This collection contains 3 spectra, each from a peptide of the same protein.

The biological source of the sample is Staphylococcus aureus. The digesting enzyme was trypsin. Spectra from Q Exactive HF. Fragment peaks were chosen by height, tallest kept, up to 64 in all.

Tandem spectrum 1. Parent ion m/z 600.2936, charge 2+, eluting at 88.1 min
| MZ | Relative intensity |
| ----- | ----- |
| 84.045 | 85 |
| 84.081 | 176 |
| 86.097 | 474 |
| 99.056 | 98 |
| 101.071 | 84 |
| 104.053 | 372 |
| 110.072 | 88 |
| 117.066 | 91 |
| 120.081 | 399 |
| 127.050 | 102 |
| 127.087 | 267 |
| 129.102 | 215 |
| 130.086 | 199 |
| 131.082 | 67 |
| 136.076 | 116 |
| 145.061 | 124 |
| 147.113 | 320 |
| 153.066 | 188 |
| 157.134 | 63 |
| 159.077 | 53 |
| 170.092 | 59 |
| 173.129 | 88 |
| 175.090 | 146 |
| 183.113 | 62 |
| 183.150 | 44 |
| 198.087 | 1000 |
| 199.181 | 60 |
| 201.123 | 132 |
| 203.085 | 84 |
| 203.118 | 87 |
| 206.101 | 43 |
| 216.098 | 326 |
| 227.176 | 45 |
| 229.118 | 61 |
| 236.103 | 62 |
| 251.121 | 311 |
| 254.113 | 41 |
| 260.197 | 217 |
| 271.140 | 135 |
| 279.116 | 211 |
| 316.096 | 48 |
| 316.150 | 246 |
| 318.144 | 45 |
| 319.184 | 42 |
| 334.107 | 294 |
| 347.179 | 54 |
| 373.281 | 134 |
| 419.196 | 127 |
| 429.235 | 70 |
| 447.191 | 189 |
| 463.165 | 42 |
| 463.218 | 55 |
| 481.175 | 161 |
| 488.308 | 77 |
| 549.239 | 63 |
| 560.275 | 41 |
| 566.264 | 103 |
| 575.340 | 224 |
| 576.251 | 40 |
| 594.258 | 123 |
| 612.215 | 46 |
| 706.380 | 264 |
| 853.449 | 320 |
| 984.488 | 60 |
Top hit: GSAMFMSDLIK
Estimated confidence: very high, 99%
Fragment annotation: b3-H2O = 198.087 | imm. L/I = 86.097 | imm. F = 120.081 | imm. M = 104.053 | b3 = 216.098 | y1 = 147.113 | y7 = 853.449 | int(MF-CO) = 251.121 | int(MSD) = 334.107 | y6 = 706.380 | int(SDL) = 316.150 | y5 = 575.340 | y2 = 260.197 | y1-H2O = 129.102 | int(MF) = 279.116 | y1-NH3 = 130.086 | int(MSDL) = 447.191 | imm. K-NH3 = 84.081 | int(FMSD) = 481.175 | int(AM-CO) = 175.090 | y3 = 373.281 | int(DL-CO) = 201.123 | b2 = 145.061 | b2-H2O = 127.050 | a2 = 117.066 | int(AM) = 203.085 | y4 = 488.308 | int(SDLI) = 429.235 | int(SA-CO) = 131.082 | int(DL) = 229.118 | y8 = 984.488 | int(LI-CO) = 199.181 | int(SA) = 159.077 | int(MSD-H2O) = 316.096 | int(LI) = 227.176

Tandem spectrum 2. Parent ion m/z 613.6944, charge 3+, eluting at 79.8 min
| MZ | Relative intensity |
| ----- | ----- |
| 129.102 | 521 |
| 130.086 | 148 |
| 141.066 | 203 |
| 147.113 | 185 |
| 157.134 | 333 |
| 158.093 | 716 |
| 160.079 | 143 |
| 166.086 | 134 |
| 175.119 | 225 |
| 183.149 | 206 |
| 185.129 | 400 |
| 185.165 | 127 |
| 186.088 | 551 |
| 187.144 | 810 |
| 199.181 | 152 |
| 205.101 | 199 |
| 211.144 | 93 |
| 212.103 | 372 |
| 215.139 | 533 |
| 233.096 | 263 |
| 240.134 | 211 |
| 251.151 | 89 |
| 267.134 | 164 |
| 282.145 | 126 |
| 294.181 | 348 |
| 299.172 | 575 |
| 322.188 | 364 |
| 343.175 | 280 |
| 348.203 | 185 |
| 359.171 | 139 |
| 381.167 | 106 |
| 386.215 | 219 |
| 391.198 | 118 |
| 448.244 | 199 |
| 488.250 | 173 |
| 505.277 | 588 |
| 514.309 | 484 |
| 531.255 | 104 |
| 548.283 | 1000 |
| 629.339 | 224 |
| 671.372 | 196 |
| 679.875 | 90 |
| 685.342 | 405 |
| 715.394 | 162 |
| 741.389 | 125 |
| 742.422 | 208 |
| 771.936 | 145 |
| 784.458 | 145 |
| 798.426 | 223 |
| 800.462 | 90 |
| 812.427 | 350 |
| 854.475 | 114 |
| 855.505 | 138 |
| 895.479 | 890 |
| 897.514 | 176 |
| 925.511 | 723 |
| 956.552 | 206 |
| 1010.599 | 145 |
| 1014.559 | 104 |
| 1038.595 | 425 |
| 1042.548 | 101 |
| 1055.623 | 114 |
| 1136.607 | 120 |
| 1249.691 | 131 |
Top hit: KVNSLEIVTLLDKPNR
Estimated confidence: very high, 99%
Fragment annotation: y1-NH3 = 158.093 | y4 = 514.309 | y9-NH3 = 1038.595 | y1 = 175.119 | y5 = 629.339 | y3 = 386.215 | y6 = 742.422 | y8 = 956.552 | b6 = 671.372 | b7 = 784.458 | y7 = 855.505 | y9 = 1055.623 | b2-NH3 = 211.144
Looks chimeric with: LAFPLHPEFR, charge 2, m/z 613.84; its peaks: b2 = 185.129 | y2 = 322.188 | y4 = 548.283 | y5 = 685.342 | y6 = 798.426 | y7 = 895.479 | y8 = 1042.548

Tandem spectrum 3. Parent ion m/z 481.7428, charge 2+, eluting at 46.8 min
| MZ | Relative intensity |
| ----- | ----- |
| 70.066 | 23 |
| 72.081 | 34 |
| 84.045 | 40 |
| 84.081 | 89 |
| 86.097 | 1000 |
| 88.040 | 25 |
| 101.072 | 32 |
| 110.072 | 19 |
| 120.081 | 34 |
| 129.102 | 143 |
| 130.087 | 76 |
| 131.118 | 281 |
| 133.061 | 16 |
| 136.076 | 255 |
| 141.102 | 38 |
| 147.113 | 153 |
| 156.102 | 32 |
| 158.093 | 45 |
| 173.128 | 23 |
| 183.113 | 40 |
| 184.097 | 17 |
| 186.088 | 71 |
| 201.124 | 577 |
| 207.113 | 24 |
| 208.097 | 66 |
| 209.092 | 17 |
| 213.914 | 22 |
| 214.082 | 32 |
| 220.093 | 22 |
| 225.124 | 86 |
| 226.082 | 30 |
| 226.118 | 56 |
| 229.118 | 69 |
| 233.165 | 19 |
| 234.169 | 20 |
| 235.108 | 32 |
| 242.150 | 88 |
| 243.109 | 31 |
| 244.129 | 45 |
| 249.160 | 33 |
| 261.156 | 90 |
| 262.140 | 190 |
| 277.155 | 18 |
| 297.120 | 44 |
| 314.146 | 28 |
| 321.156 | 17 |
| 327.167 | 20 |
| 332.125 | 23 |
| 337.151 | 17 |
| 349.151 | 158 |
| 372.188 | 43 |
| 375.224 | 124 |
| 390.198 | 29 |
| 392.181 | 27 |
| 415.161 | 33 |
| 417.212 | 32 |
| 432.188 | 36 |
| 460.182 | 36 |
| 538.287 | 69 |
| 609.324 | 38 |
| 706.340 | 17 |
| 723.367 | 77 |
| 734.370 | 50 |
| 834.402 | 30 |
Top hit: DLGSSIENK
Estimated confidence: very high, 99%
Fragment annotation: imm. L/I = 86.097 | a2 = 201.124 | y1 = 147.113 | y1-H2O = 129.102 | y2 = 261.156 | imm. K-NH3 = 84.081 | y1-NH3 = 130.087 | b2 = 229.118 | y7 = 734.370 | y2-NH3 = 244.129 | y3-H2O = 372.188 | imm. E-H2O = 84.045 | y3 = 390.198 | a1 = 88.040

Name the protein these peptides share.
Hypoxanthine-guanine phosphoribosyltransferase (hpt, P65827).

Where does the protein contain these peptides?
GSAMFMSDLIK (43-53), DLGSSIENK (84-92), KVNSLEIVTLLDKPNR (118-133).

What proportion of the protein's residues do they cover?
Coverage by residue: 36 of 179 (20%).